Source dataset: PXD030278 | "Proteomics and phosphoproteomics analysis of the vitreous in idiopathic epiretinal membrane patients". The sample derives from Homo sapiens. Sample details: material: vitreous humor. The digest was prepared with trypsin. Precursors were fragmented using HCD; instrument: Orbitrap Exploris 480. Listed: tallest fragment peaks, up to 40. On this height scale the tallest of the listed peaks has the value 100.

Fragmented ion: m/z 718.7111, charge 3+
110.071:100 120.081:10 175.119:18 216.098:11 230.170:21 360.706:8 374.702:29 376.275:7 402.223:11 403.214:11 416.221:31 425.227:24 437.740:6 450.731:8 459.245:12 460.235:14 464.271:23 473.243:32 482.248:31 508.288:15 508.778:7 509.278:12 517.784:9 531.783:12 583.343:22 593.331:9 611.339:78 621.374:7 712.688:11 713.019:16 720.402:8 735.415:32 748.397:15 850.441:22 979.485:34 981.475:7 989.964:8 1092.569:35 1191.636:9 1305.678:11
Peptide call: (+229.16)-FSFHTNVLEDNIGYLR (99%)
PTMs: a TMT 6/10/11-plex tag on the N-terminus; Elemental formula: C96[13C]4H149N24[15N]O28; Calculated monoisotopic mass: 2153.1108 Da; Intensity explained: 81%; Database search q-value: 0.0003; Taxon: Homo sapiens; Residues the ladder does not order: F1-S2, G13-L15
Assignments:
| m/z | ion |
|---|---|
| 110.07 | H immonium |
| 120.08 | F immonium |
| 175.12 | y1 |
| 216.10 | int TN |
| 230.17 | tag ion |
| 374.70 | b4^2 |
| 416.22 | b5-H2O^2 |
| 425.23 | b5^2 |
| 464.27 | b2 |
| 473.24 | b6-H2O^2 |
| 482.25 | b6^2 |
| 508.29 | y4 |
| 531.78 | b7^2 |
| 583.34 | a3 |
| 593.33 | b3-H2O |
| 611.34 | b3 |
| 621.37 | y5 |
| 720.40 | a4 |
| 735.42 | y6 |
| 748.40 | b4 |
| 850.44 | y7 |
| 979.49 | y8 |
| 1092.57 | y9 |
| 1191.64 | y10 |
| 1305.68 | y11 |